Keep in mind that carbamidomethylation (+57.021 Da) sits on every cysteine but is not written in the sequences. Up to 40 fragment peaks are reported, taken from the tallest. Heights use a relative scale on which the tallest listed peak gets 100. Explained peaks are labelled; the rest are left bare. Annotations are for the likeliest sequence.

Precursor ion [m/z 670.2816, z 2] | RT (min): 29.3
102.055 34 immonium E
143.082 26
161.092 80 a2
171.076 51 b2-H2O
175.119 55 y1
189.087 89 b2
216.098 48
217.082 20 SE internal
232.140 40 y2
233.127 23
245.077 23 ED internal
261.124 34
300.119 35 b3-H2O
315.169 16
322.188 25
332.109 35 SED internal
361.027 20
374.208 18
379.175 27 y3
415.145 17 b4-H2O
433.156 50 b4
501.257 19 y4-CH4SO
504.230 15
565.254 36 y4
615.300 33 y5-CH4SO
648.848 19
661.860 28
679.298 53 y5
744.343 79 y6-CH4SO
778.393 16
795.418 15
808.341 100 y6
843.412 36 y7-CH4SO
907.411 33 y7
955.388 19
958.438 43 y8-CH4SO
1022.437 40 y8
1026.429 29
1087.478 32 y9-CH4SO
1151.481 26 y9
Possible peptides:
* TSEDVENWM(ox)GR: almost certain
Mass error: -1.8 ppm; Backbone bonds with an ion: 9 of 10; Protein's organism: Frankia alni; Residues whose order the peaks leave open: T1-S2

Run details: The analysed material came from Frankia alni ACN14a. The sample: strain: ACN14a. Peptides were generated by digestion with trypsin. Acquisition was done on Q Exactive.